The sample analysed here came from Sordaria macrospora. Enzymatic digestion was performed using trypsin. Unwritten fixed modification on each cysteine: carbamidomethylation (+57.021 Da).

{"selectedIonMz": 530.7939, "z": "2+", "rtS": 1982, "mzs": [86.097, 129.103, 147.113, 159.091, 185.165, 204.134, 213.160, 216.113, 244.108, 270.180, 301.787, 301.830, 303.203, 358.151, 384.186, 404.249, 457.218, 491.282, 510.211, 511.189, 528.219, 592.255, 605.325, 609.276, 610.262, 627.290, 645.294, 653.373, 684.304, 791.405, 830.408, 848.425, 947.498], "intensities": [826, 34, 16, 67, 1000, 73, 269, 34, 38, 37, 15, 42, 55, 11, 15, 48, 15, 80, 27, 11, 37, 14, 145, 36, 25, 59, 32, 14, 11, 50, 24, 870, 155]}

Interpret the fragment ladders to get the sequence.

In neutral form, the 2+ precursor at m/z 530.7939 has a mass of 1059.573 Da.

Stepping through the y ions from the C-terminus, beginning from water plus a proton (19.018):
y1 147.113: +128.095 = K
y2 204.134: +57.021 = G
y3 303.203: +99.069 = V
y4 404.249: +101.046 = T
y5 491.282: +87.033 = S
y6 605.325: +114.043 = N
y7 791.405: +186.080 = W
y8 848.425: +57.020 = G
y9 947.498: +99.073 = V
End of the y ladder to MH+: 113.08 = L/I

Series: b; read from: N-terminus; start: a proton (1.007):
b2 213.160: +212.153 = perhaps L/I + V (order unknown)
b3 270.180: +57.020 = G

Matched peptide: IVGWNSTVGK. Calculated mass: 1059.571 Da. The ladders do not distinguish L from I.

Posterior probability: 0.99
Peak annotations: 147.113 (y1) | 204.134 (y2) | 303.203 (y3) | 404.249 (y4) | 491.282 (y5) | 605.325 (y6) | 791.405 (y7) | 848.425 (y8) | 947.498 (y9) | 213.160 (b2) | 270.180 (b3) | 129.103 (y1-H2O) | 830.408 (y8-H2O) | 185.165 (a2) | 216.113 (GW-CO internal) | 244.108 (GW internal) | 358.151 (GWN internal) | 457.218 (VGWN internal) | 86.097 (imm. L/I) | 159.091 (imm. W)